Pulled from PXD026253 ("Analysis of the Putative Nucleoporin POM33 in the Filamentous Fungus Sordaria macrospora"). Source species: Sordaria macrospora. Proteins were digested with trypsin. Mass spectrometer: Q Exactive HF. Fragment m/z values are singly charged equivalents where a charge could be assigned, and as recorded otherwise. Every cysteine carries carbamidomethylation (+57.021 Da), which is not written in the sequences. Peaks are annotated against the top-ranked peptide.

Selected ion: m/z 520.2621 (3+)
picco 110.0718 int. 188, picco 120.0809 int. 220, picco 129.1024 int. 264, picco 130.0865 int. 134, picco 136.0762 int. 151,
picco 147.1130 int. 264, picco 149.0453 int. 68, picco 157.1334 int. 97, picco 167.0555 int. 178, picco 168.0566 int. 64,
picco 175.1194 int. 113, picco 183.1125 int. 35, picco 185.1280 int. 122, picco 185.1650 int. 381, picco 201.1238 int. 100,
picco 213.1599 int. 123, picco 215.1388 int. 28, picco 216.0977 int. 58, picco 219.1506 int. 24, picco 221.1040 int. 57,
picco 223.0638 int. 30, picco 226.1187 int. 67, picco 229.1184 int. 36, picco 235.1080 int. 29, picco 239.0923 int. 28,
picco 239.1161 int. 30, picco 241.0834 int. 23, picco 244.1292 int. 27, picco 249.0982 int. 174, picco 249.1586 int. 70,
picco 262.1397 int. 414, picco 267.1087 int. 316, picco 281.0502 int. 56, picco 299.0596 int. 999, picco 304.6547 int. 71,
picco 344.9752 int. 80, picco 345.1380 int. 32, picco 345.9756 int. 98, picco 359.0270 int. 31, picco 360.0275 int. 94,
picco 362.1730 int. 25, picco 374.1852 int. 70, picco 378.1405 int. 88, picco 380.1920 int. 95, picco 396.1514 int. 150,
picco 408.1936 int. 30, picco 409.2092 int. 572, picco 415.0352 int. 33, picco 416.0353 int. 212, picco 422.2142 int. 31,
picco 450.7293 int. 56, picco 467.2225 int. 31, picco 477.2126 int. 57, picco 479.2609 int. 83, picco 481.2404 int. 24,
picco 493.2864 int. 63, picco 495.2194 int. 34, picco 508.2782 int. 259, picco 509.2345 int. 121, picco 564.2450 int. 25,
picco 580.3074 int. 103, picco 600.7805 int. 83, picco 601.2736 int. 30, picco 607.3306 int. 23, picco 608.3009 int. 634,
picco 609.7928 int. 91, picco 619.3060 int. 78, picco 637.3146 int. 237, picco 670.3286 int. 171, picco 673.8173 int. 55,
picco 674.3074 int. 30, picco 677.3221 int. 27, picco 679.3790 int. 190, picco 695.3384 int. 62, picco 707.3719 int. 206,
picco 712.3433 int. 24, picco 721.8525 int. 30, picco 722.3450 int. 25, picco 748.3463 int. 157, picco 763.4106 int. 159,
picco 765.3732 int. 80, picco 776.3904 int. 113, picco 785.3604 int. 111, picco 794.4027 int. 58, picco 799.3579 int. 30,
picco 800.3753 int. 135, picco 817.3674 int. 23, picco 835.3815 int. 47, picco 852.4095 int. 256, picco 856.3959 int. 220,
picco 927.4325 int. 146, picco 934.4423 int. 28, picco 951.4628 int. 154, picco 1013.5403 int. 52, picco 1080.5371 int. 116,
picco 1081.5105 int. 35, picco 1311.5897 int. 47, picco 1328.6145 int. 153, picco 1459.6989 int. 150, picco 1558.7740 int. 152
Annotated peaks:
| m/z | ion |
|---|---|
| 147.11 | y1 |
| 262.14 | y2 |
| 409.21 | y3 |
| 508.28 | y4 |
| 637.31 | y5 |
| 765.37 | y6 |
| 852.41 | y7 |
| 951.46 | y8 |
| 1080.54 | y9 |
| 673.82 | y11(2+) |
| 1459.70 | y12 |
| 213.16 | b2 |
| 479.26 | b4 |
| 608.30 | b5 |
| 304.65 | b5(2+) |
| 707.37 | b6 |
| 794.40 | b7 |
| 129.10 | y1-H2O |
| 130.09 | y1-NH3 |
| 244.13 | y2-H2O |
| 619.31 | y5-H2O |
| 748.35 | y6-NH3 |
| 374.19 | y6-H2O(2+) |
| 835.38 | y7-NH3 |
| 934.44 | y8-NH3 |
| 600.78 | y10-NH3(2+) |
| 1328.61 | y11-H2O |
| 721.85 | y12-NH3(2+) |
| 776.39 | b7-H2O |
| 185.17 | a2 |
| 580.31 | a5 |
| 679.38 | a6 |
| 1558.77 | p |
| 201.12 | int(EV-CO) |
| 216.10 | int(SQ) |
| 229.12 | int(EV) |
| 239.12 | int(EH-CO) |
| 249.10 | int(EH-H2O) |
| 267.11 | int(EH) |
| 345.14 | int(SQE) |
| 362.17 | int(VFD) |
| 378.14 | int(EHE-H2O) |
| 380.19 | int(LEH) |
| 396.15 | int(EHE) |
| 495.22 | int(EHEV) |
| 509.23 | int(LEHE) |
| 110.07 | imm H |
| 120.08 | imm F |
Possible peptides: {"VLEHEVSQEVFDK": "99%"}
Formula: C69H107N17O24
Monoisotopic mass: 1557.7675 Da
Mass error: -1.9 ppm
Share of listed intensity explained: 62%
Bond coverage: 11 of 12
Protein's organism: Sordaria macrospora
Measured neutral mass: 1557.764 Da
Order not fixed by the main ion series: E3-H4